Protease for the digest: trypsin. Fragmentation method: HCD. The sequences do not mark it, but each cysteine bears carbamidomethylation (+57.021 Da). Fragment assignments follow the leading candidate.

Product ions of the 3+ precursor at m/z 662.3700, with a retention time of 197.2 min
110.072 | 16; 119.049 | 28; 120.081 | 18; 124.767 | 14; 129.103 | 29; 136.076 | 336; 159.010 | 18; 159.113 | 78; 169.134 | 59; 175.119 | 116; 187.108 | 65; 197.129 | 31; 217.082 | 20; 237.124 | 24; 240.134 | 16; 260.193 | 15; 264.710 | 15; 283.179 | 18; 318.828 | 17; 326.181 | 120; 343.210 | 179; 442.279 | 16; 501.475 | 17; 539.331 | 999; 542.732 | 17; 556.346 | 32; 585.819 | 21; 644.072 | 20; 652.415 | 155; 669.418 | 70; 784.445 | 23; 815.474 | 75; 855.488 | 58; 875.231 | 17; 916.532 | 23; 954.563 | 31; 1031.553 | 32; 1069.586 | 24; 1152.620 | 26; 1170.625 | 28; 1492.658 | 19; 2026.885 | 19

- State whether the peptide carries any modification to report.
  No, none.

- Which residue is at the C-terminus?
  R, arginine.

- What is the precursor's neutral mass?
  M = (m/z − 1.00728) × 3 = 1984.088 Da.

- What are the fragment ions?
  136.076: immonium Y; 159.113: a2; 169.134: internal PV-CO; 175.119: y1; 187.108: b2; 197.129: internal PV; 217.082: internal DT; 326.181: y3-NH3; 343.210: y3; 442.279: y4; 539.331: y5; 556.346: b5; 585.819: b11²⁺; 652.415: y6; 669.418: b6; 784.445: b7; 815.474: y7; 855.488: b8; 916.532: y8; 954.563: b9; 1031.553: y9; 1069.586: b10; 1152.620: b11-H2O; 1170.625: b11

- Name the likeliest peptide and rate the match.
  SVQKLLDAVDTYIPVPAR
Probability correct: 90%